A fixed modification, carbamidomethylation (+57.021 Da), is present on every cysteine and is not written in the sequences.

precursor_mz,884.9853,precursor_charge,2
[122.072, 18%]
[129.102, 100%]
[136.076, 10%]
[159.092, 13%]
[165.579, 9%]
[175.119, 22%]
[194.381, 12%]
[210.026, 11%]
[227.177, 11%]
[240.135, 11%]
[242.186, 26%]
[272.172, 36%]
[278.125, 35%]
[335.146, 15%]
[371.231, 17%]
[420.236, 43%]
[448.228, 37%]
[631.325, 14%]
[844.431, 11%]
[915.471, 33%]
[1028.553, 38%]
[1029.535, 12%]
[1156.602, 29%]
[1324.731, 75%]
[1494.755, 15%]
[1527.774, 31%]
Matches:
* LKEELQLANVMEVPR, 0.99
Precursor mass error: +0.4 ppm | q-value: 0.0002 | Residues the ladder does not order: L1-K2, E4-L5, N9-V10, M11-V13
Peak identities: 175.119 -> y1 +R; 272.172 -> y2 +P; 631.325 -> y5 +MEV; 844.431 -> y7 +NV; 915.471 -> y8 +A; 1028.553 -> y9 +L; 1156.602 -> y10 +Q; 1527.774 -> y13 +EEL; 242.186 -> b2 +LK; 371.231 -> b3 +E

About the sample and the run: The protein sample was treated with trypsin for digestion. For these measurements the instrument was Orbitrap Fusion. The software merged each recognised isotope cluster into one peak at charge 1.